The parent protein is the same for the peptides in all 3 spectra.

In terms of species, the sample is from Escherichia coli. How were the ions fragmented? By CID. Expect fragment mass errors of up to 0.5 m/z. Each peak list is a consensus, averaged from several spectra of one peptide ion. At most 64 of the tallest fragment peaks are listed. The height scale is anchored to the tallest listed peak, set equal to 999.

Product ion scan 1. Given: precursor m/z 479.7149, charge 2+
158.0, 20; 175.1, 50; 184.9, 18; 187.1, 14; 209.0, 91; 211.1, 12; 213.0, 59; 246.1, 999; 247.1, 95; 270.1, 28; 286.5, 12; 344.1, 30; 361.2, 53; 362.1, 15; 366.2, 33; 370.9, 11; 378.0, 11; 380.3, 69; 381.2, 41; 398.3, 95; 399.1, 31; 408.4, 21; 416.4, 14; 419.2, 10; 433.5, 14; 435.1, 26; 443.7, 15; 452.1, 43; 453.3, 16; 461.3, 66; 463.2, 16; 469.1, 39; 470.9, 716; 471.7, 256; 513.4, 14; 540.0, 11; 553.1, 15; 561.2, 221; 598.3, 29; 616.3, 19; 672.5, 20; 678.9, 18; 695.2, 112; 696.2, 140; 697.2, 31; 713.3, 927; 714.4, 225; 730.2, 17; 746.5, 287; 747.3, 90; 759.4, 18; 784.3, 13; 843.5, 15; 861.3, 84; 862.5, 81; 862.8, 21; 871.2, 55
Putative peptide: PDGQAEDAR
Confidence: almost certain, 99%
Competing matches: none
Peak assignments: 175.1 y1, 213.0 b2, 246.1 y2, 270.1 b3, 344.1 y3-NH3, 361.2 y3, 362.1 y3 iso1, 380.3 b4-H2O, 398.3 b4, 399.1 b4 iso1, 452.1 b5-NH3, 453.3 b5-NH3 iso1, 469.1 b5, 470.9 p-H2O++, 561.2 y5, 598.3 b6, 695.2 b7-H2O, 696.2 b7-NH3, 697.2 b7-NH3 iso1, 713.3 b7, 714.4 b7 iso1, 746.5 y7, 861.3 y8

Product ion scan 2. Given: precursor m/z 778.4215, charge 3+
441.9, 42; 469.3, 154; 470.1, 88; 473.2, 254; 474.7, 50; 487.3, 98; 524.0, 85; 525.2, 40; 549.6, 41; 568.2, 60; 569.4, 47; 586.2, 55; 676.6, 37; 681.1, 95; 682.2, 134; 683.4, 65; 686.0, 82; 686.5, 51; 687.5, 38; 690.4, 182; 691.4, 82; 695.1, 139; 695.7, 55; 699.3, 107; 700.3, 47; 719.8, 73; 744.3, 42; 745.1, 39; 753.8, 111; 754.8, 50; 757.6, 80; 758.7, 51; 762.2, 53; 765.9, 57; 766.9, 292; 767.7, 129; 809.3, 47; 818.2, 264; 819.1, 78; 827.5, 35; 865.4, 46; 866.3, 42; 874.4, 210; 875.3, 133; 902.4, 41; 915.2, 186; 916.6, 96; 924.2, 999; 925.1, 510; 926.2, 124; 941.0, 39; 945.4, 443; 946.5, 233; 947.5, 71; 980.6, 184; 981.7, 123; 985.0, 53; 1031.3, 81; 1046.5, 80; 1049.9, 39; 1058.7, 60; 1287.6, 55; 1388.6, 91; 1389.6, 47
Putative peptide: TGNTIVIKPSEFTPNNAIAFAK
Confidence: almost certain, 99%
Competing matches: none
Peak assignments: 473.2 y9++, 487.3 b5, 568.2 b6-H2O, 586.2 b6, 686.0 b13-H2O++, 695.1 b13++, 699.3 b7, 700.3 b7 iso1, 753.8 y14++, 818.2 y15++, 827.5 b8, 865.4 y16-H2O++, 874.4 y16++, 924.2 y17++, 945.4 y9, 946.5 y9 iso1, 980.6 y18++, 985.0 b19++, 1031.3 y19++, 1046.5 y10, 1058.7 b20++, 1287.6 b12, 1388.6 b13, 1389.6 b13 iso1

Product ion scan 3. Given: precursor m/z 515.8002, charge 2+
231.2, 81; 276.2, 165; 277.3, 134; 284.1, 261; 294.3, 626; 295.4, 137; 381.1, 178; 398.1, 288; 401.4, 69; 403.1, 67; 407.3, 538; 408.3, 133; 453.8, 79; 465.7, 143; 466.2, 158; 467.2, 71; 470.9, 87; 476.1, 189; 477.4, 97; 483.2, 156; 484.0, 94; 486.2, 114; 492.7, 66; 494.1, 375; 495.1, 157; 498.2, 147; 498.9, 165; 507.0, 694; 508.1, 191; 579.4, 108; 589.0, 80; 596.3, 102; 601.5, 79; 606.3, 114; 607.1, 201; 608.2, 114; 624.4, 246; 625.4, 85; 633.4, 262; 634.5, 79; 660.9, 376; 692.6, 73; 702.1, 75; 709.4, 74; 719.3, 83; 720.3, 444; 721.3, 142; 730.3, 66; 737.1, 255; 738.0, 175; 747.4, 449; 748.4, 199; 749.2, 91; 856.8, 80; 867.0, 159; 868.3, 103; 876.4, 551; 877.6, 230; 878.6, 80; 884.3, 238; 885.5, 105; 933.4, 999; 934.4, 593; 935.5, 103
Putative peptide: PGENILLFK
Confidence: almost certain, 99%
Competing matches: none
Peak assignments: 276.2 y2-H2O, 284.1 b3, 294.3 y2, 381.1 b4-NH3, 398.1 b4, 407.3 y3, 408.3 y3 iso1, 507.0 p-H2O++, 606.3 b6-H2O, 624.4 b6, 625.4 b6 iso1, 633.4 y5, 634.5 y5 iso1, 709.4 a7, 719.3 b7-H2O, 720.3 b7-NH3, 721.3 b7-NH3 iso1, 730.3 y6-NH3, 747.4 y6, 748.4 y6 iso1, 876.4 y7, 877.6 y7 iso1, 884.3 b8, 933.4 y8, 934.4 y8 iso1

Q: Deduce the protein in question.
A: Lactaldehyde dehydrogenase (aldA, P25553).

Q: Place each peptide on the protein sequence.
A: PDGQAEDAR (39-47), PGENILLFK (132-140), TGNTIVIKPSEFTPNNAIAFAK (169-190).

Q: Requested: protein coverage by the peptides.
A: 8% of the protein: 40 of 479 residues.